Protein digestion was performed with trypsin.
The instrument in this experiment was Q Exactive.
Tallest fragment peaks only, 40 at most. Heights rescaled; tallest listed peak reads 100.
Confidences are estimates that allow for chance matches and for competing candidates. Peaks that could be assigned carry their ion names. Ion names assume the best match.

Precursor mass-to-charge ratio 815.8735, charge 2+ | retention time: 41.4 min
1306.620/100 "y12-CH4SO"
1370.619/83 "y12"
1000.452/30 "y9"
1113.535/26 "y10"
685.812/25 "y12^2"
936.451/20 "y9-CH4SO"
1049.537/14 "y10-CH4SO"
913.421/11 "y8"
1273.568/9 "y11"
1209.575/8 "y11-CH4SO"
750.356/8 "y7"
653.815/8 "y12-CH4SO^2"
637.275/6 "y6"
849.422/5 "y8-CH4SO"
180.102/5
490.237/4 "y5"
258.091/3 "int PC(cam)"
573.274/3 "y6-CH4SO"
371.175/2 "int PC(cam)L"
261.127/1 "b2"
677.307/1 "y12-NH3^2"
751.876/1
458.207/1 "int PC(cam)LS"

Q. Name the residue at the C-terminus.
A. Arginine [R].

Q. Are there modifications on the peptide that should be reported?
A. Yes (oxidation on M2, carbamidomethylation on C4 and oxidation on M9).

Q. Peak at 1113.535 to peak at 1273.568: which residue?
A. The gap amounts to 160.033; the matching residue is cysteine (C) with carbamidomethylation at residue mass 160.031.

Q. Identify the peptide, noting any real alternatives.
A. LM(ox)PC(cam)LSYLM(ox)GGSNR, high

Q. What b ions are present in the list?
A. b2.

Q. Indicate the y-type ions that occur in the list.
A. y5, y6, y7, y8, y9, y10, y11 and y12.

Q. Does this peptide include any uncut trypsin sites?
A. The peptide contains none.